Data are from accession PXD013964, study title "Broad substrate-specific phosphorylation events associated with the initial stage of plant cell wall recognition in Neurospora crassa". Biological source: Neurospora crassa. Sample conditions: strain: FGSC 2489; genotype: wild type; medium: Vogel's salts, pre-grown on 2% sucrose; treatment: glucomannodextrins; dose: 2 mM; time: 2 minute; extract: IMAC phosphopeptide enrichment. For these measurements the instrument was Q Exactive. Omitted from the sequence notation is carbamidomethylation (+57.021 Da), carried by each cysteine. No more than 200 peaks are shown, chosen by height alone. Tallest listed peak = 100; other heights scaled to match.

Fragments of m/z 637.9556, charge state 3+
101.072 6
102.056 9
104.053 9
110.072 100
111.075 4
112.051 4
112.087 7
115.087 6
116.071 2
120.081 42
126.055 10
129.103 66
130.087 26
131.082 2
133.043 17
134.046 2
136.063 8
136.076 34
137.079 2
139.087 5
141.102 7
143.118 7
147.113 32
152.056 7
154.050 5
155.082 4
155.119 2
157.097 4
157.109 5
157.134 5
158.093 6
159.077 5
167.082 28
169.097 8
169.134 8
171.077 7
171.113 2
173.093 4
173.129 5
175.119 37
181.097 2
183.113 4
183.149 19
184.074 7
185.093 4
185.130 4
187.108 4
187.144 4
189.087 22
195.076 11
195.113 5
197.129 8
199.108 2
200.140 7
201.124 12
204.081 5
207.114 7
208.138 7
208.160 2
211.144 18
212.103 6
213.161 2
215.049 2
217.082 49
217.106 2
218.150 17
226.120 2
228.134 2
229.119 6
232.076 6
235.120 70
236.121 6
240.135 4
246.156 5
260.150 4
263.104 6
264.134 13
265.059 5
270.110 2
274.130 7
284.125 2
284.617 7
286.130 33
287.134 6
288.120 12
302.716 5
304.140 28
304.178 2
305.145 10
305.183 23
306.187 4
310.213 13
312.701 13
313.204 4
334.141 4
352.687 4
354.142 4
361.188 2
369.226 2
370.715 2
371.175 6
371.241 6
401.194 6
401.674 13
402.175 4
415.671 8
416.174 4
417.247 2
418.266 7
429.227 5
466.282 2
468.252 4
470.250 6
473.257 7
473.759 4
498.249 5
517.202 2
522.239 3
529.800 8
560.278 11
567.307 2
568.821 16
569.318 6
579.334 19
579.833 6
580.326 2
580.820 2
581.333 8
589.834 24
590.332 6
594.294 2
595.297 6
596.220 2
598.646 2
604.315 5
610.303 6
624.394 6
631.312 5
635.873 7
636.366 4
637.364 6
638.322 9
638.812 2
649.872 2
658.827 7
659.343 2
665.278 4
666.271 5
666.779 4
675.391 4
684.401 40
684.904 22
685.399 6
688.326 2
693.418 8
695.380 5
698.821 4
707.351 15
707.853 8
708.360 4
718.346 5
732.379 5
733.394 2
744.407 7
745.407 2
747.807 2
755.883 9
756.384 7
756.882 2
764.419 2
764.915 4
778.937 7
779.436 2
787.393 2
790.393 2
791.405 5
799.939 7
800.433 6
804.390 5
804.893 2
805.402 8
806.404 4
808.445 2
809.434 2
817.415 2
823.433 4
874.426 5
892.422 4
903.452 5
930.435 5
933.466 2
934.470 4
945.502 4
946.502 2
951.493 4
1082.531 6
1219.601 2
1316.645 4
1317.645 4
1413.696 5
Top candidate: HPS[Phospho]PPPHMQQNYLSAK
Estimated probability: 0.99
Runners-up: -
Molecular formula: C81H123N24O26PS | Cleavages seen: 14 of 15
Fragment ions:
  101.072 imm(Q)
  104.053 imm(M)
  110.072 imm(H)
  111.075 imm(H) M+1
  129.103 y1-H2O
  130.087 y1-NH3
  136.076 imm(Y)
  137.079 imm(Y) M+1
  147.113 y1
  200.140 y2-H2O
  201.124 y2-NH3
  217.106 b2-H2O
  218.150 y2
  235.120 b2
  236.121 b2 M+1
  304.140 b3-H3PO4
  305.145 b3-H3PO4 M+1
  305.183 y3
  306.187 y3 M+1
  401.194 b4-H3PO4
  415.671 b7(2+)
  416.174 b7(2+) M+1
  418.266 y4
  429.227 internal PPPH
  498.249 b5-H3PO4
  581.333 y5
  595.297 b6-H3PO4
  596.220 b5
  610.303 y10(2+)
  658.827 y11(2+)
  666.271 b11(2+)
  666.779 b11(2+) M+1
  688.326 internal PPPHMQ
  695.380 y6
  698.821 b12-H3PO4(2+)
  707.351 y12(2+)
  707.853 y12(2+) M+1
  708.360 y12(2+) M+2
  747.807 b12(2+)
  755.883 y13(2+)
  756.384 y13(2+) M+1
  756.882 y13(2+) M+2
  790.393 y14-H3PO4(2+)
  823.433 y7
  934.470 y8-NH3
  951.493 y8
  1082.531 y9
  1219.601 y10
  1316.645 y11
  1317.645 y11 M+1
  1413.696 y12